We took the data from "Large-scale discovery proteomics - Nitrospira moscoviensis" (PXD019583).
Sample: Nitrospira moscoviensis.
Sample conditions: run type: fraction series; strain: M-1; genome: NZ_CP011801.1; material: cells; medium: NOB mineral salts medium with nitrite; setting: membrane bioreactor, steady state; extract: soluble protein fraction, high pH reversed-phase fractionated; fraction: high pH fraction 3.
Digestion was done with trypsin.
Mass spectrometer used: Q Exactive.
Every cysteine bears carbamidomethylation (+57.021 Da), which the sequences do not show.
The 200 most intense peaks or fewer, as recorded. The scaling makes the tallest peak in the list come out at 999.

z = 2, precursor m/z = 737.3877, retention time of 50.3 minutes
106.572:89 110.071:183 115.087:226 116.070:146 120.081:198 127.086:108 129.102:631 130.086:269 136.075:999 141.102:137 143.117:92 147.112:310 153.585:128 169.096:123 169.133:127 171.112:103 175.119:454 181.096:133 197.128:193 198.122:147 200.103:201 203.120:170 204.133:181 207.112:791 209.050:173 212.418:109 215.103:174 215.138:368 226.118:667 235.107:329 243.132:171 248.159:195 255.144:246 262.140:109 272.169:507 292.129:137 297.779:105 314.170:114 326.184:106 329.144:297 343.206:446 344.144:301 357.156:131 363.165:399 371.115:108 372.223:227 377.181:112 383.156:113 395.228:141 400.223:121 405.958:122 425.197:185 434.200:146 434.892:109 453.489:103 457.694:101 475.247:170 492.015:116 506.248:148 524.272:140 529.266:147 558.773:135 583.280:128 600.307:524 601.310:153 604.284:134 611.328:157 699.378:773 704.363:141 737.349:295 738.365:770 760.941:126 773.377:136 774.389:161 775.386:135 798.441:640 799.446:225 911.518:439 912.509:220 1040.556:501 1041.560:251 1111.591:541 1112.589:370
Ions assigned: 136.075 imm. Y, 141.102 int AP-28, 169.096 int AP, 175.119 y1, 200.103 int QA, 207.112 a2, 215.138 int EL-28, 235.107 b2, 243.132 int EL, 255.144 y2-17, 272.169 y2, 292.129 int YQ, 314.170 int AEL, 326.184 y3-17, 329.144 int QAE, 343.206 y3, 363.165 b3, 434.200 b4, 583.280 y5-17, 600.307 y5, 601.310 y5 iso1, 611.328 y11-18^2, 699.378 y6, 798.441 y7, 799.446 y7 iso1, 911.518 y8, 1040.556 y9, 1041.560 y9 iso1, 1111.591 y10, 1112.589 y10 iso1
Proposed peptide: AYQAELVVQEAPR
Estimated confidence: 99%
Monoisotopic mass: 1472.7623 Da; Intensity explained: 52%; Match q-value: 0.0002; Source protein: Serine protease Do (degP, A0A0K2G813); Protein positions: 348-360; Measured neutral mass: 1472.761 Da; Order taken from the database: A1-Y2, Q9-E10